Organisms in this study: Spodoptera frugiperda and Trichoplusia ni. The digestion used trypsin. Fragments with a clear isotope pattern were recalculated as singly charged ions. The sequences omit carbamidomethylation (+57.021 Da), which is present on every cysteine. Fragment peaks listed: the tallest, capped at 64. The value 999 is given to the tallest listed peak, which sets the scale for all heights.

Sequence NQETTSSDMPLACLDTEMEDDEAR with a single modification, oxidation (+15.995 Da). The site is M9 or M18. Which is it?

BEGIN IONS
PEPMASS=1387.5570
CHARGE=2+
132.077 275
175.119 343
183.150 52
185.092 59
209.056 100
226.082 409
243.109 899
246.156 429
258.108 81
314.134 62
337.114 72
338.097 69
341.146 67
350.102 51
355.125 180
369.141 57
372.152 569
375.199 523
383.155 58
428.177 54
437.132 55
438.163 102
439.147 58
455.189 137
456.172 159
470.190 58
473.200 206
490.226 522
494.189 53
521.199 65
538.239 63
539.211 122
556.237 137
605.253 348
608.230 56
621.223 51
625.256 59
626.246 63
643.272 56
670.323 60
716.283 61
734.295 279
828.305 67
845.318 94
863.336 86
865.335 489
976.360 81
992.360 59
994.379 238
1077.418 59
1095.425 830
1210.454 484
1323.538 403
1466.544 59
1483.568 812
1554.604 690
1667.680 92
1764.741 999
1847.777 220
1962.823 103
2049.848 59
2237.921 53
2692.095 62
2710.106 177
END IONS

The observation of y9 at 1095.425, y12 at 1483.568 and y13 at 1554.604 is consistent with M9 and inconsistent with M18. M9 is the modified position, so the peptide reads NQETTSSDM[+15.9949]PLACLDTEMEDDEAR.

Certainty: confident
Annotated peaks: 175.12 = y1; 226.08 = b2-NH3; 243.11 = b2; 246.16 = y2; 258.11 = internal-QE; 350.10 = internal-SDM[+15.9949]; 355.13 = b3-NH3; 372.15 = b3; 375.20 = y3; 437.13 = internal-SSDM[+15.9949]; 455.19 = b4-H2O; 456.17 = b4-NH3; 473.20 = b4; 490.23 = y4; 556.24 = b5-H2O; 605.25 = y5; 643.27 = b6-H2O; 670.32 = internal-PLACLD; 716.28 = y6-H2O; 734.30 = y6; 863.34 = b8; 865.34 = y7; 976.36 = y8-H2O; 992.36 = b9-H2O; 994.38 = y8; 1077.42 = y9-H2O; 1095.43 = y9; 1210.45 = y10; 1323.54 = y11; 1466.54 = y12-NH3; 1483.57 = y12; 1554.60 = y13; 1667.68 = y14; 1764.74 = y15; 1847.78 = y16-CH4SO; 2049.85 = y18-CH4SO; 2237.92 = y20-CH4SO